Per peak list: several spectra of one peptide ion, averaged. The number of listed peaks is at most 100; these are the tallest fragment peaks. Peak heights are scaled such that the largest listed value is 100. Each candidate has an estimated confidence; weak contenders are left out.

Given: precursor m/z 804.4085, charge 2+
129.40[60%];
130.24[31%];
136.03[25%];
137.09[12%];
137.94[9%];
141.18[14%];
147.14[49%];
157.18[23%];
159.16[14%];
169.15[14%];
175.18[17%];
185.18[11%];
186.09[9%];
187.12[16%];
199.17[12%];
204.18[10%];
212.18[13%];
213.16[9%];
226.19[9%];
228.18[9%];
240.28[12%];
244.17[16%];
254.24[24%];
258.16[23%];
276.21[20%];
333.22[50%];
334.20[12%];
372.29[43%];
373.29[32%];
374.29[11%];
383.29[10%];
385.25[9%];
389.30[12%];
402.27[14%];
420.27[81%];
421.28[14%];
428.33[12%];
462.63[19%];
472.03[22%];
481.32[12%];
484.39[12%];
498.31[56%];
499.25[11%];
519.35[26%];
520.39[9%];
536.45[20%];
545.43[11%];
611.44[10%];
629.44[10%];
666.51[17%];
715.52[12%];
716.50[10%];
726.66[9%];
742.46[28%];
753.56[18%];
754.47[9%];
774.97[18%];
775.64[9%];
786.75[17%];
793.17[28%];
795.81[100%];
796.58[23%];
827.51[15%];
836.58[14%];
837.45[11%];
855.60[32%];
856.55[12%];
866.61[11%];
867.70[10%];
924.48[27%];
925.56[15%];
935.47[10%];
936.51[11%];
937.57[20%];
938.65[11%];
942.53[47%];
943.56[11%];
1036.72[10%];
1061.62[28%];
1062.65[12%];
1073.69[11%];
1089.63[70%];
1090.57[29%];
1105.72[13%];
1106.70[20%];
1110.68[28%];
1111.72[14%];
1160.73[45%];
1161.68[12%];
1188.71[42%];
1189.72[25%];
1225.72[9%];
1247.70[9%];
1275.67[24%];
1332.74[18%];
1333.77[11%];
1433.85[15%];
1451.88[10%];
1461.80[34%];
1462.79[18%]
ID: RPEDLMLSFVSGEK
ID confidence: high
Modified residues: none
Theoretical neutral mass: 1606.8025 Da
Backbone bonds with an ion: 13 of 13
From protein: Eukaryotic translation initiation factor 3 subunit A (TIF3A1, Q9XHR2)
Protein positions: 124-137
Protein's organism: Zea mays
Residues whose order the peaks leave open: none
Identified fragments: 147.14 y1, 276.21 y2, 333.22 y3, 420.27 y4, 519.35 y5, 666.51 y6, 753.56 y7, 866.61 y8, 1110.68 y10, 1225.72 y11, 1451.88 y13, 726.66 y13++, 254.24 b2, 383.29 b3, 498.31 b4, 611.44 b5, 742.46 b6, 855.60 b7, 942.53 b8, 1089.63 b9, 1188.71 b10, 1275.67 b11, 1332.74 b12, 1461.80 b13, 402.27 y4-H2O, 481.32 b4-NH3, 924.48 b8-H2O, 226.19 a2, 1061.62 a9, 795.81 p-H2O++, 421.28 y4 iso1, 499.25 b4 iso1, 520.39 y5 iso1, 754.47 y7 iso1, 856.55 b7 iso1, 943.56 b8 iso1, 1090.57 b9 iso1, 1111.72 y10 iso1, 1189.72 b10 iso1, 1333.77 b12 iso1, 1462.79 b13 iso1

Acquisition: Organism of origin: Zea mays. The fragments were produced by HCD. Fragments were measured at unit resolution, so match them within 0.5 m/z.